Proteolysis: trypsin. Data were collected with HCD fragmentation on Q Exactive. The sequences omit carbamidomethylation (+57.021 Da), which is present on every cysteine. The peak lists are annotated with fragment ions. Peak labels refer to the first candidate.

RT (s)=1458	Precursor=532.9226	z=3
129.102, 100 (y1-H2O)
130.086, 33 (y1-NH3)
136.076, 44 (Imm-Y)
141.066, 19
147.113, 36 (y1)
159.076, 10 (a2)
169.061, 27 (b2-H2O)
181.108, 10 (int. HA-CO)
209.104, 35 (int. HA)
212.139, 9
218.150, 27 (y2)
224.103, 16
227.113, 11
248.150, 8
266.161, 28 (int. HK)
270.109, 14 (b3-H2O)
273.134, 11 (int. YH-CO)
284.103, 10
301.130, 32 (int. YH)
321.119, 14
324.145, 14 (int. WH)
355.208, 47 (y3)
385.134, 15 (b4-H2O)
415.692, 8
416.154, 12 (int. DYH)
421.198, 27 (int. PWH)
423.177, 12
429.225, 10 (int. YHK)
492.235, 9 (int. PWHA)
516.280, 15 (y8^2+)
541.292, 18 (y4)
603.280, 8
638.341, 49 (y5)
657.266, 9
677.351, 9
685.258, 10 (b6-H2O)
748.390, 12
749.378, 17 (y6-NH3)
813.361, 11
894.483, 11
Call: EGTDYHKQPWHAK
Confidence in the match: 0.99
Calculated monoisotopic mass: 1595.7481 Da | Intensity explained: 80% | Bond coverage: 6 of 12 | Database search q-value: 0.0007